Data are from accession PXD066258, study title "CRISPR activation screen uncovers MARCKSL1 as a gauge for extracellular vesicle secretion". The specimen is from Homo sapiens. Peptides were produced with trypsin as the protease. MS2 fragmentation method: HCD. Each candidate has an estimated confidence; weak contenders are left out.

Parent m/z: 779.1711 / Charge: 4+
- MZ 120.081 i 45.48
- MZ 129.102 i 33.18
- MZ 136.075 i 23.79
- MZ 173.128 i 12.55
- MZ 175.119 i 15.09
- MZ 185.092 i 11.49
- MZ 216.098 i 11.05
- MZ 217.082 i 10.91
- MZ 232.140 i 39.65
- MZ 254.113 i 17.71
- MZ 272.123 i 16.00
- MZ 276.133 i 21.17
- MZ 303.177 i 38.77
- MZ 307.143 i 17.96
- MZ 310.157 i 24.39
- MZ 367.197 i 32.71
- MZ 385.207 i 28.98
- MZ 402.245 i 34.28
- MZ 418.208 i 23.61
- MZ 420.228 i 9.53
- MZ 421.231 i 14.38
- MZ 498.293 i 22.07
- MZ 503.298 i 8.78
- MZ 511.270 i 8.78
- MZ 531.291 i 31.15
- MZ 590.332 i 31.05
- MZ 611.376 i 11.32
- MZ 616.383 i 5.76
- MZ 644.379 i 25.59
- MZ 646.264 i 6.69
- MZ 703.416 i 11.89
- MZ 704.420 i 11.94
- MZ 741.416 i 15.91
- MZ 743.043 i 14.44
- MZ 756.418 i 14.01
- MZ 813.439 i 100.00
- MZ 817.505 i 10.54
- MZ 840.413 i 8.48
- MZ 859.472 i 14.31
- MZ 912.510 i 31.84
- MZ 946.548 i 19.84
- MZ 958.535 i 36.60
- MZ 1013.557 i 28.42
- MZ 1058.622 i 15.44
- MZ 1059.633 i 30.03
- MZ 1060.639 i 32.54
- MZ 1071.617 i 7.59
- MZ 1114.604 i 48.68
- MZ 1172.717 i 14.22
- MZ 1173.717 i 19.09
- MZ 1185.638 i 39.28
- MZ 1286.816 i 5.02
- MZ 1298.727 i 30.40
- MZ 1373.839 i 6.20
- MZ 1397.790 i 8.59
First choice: AAFQIISQVISEATEQVLATTVGK[+226.0776]VAGR (fairly high)
Error: -1.2 ppm | Share of listed intensity explained: 56% | Bond coverage: 18 of 27 | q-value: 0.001 | From protein: A-kinase anchor protein 1, mitochondrial (AKAP1, Q92667) | Protein positions: 347-374 | Protein's organism: Homo sapiens | Observed mass: 3112.655 Da | Order not shown by the fragments: A1-Q4, S7-Q8, S11-Q16
Matched peaks: y6 (813.439), y9 (1114.604), immonium F (120.081), y2 (232.140), y10 (1185.638), y3 (303.177), b9 (958.535), y4 (402.245), y7 (912.510), b5 (531.291), y11 (1298.727), y8 (1013.557), b6 (644.379), b4 (418.208), int(FQ) (276.133), y1 (175.119), b8 (859.472), y5 (756.418), int(SQ) (216.098), int(SE) (217.082), a5 (503.298), int(VGK[+226.0776]) (511.270), y12 (1397.790), b10 (1071.617), a6 (616.383)